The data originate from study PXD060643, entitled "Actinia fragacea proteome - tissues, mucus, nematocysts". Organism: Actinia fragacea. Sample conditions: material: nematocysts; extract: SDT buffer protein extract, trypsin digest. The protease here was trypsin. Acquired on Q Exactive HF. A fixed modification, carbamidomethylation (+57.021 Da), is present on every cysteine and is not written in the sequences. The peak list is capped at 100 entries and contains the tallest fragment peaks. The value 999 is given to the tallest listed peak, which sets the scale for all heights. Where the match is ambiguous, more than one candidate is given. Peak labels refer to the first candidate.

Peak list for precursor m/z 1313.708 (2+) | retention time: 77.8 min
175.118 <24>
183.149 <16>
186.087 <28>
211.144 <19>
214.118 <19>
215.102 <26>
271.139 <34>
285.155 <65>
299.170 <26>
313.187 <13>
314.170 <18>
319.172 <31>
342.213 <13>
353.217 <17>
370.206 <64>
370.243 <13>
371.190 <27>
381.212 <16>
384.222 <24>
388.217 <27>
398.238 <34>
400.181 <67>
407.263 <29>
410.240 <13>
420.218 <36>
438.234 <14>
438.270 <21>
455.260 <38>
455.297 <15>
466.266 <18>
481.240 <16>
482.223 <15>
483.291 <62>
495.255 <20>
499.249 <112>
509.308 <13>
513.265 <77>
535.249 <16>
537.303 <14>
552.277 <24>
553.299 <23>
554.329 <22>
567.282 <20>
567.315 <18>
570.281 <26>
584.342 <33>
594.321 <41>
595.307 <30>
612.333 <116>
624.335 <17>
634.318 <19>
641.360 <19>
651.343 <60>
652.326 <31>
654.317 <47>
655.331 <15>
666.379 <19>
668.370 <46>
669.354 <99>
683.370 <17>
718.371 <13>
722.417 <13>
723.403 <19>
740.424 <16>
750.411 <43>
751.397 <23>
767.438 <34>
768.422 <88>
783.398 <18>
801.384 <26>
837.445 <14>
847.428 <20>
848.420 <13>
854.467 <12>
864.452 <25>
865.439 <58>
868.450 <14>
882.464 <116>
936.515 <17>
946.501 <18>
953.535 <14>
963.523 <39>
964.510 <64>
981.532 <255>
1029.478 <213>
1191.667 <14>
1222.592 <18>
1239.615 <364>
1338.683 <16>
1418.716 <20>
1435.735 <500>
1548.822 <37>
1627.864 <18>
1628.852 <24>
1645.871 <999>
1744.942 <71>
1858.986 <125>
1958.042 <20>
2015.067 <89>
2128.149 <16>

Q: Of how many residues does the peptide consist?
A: 25 residues.

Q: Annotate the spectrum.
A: 175.118 y1 +R, 319.172 y3 +GS, 420.218 y4 +T, 567.282 y5 +F, 654.317 y6 +S, 801.384 y7 +F, 1029.478 y9 +PM, 1239.615 y11 +PL, 1338.683 y12 +V, 1435.735 y13 +P, 718.371 y13^2, 1548.822 y14 +I, 1645.871 y15 +P, 1744.942 y16 +V, 1858.986 y17 +N, 1958.042 y18 +V, 2015.067 y19 +G, 2128.149 y20 +I, 215.102 b2 +VD, 314.170 b3 +V, 371.190 b4 +G, 499.249 b5 +Q, 612.333 b6 +I, 669.354 b7 +G, 768.422 b8 +V, 882.464 b9 +N, 981.532 b10 +V, 1191.667 b12 +PI, 1222.592 y11-NH3, 1418.716 y13-NH3, 1627.864 y15-H2O, 1628.852 y15-NH3, 481.240 b5-H2O, 482.223 b5-NH3, 594.321 b6-H2O, 595.307 b6-NH3, 651.343 b7-H2O, 652.326 b7-NH3, 750.411 b8-H2O, 751.397 b8-NH3, 864.452 b9-H2O, 865.439 b9-NH3, 963.523 b10-H2O, 964.510 b10-NH3, 584.342 a6, 641.360 a7, 740.424 a8, 854.467 a9, 953.535 a10, 183.149 PI-CO internal, 186.087 GQ internal, 211.144 PI internal, 214.118 VN internal, 271.139 GVN internal, 285.155 VGQ internal, 299.170 GQI internal, 313.187 VNV internal, 370.206 GVNV internal, 384.222 IGVN internal, 398.238 VGQI internal, 400.181 DVGQ internal, 407.263 VPIP internal, 410.240 VNVP internal

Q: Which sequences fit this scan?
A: VDVGQIGVNVPIPVPLPMFSFTGSR [99%]

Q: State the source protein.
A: methylmalonate-semialdehyde dehydrogenase (CoA acylating) (LOC116297478, A0A6P8IA40, Actinia tenebrosa), residues 454 to 478.

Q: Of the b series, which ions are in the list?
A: b2, b3, b4, b5, b6, b7, b8, b9, b10 and b12.

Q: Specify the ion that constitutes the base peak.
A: Ion y15 is the peak at m/z 1645.871: the last 15 residues (PIPVPLPMFSFTGSR), charge 1+.

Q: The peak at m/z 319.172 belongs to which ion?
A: It is y3 at m/z 319.172: the last 3 residues (GSR), charge 1+.